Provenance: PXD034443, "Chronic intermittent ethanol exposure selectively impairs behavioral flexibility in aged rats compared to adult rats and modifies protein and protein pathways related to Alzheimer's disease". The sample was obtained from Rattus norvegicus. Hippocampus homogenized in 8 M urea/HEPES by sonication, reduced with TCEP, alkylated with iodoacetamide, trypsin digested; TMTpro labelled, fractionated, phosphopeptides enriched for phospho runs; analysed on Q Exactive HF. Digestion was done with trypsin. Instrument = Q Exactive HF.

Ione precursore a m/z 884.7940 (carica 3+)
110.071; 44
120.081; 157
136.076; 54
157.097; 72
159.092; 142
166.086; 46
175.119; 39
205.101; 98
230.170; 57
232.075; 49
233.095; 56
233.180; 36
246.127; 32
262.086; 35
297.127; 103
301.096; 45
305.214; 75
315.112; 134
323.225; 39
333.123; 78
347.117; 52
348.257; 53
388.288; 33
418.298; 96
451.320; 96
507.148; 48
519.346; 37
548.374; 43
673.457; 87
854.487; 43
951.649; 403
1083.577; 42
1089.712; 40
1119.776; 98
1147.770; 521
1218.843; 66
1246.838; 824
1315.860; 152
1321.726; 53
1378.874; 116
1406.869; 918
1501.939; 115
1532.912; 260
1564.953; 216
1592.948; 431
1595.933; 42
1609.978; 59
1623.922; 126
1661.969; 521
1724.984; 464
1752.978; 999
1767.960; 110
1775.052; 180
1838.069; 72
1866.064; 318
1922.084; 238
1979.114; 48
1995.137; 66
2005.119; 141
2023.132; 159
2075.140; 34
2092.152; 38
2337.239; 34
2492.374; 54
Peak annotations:
y(1) +F: 166.09
y(2) +M: 297.13
b(1) +(+304.21)-L: 418.30
b(2) +T: 519.35
b(3) +K(+304.21): 951.65
b(5) +PV: 1147.77
b(6) +V: 1246.84
b(7) +C(+57.02): 1406.87
b(8) +W: 1592.95
b(9) +C(+57.02): 1752.98
b(10) +I: 1866.06
b(13)-H2O 2+: 1083.58
a(5): 1119.78
a(6): 1218.84
a(7): 1378.87
a(8): 1564.95
a(9): 1724.98
a(10): 1838.07
int TM-CO: 205.10
int C(+57.02)A: 232.08
int TM: 233.10
int TC(+57.02): 262.09
int TC(+57.02)A-H2O: 315.11
int TC(+57.02)A: 333.12
int C(+57.02)W: 347.12
int C(+57.02)WC(+57.02): 507.15
imm(F): 120.08
imm(W): 159.09
cleaved tag: 305.21
Putative peptide: (+304.21)-LTK(+304.21)PVVC(+57.02)WC(+57.02)IGTC(+57.02)ATMF
Estimated probability: 0.99
Formula: C106[13C]14H192N24[15N]4O30S4; Intensity explained: 67%; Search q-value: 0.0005; Taxon: Rattus norvegicus; Cleavage: one end was not made by the enzyme; Order not fixed by the main ion series: P4-V5, G11-T15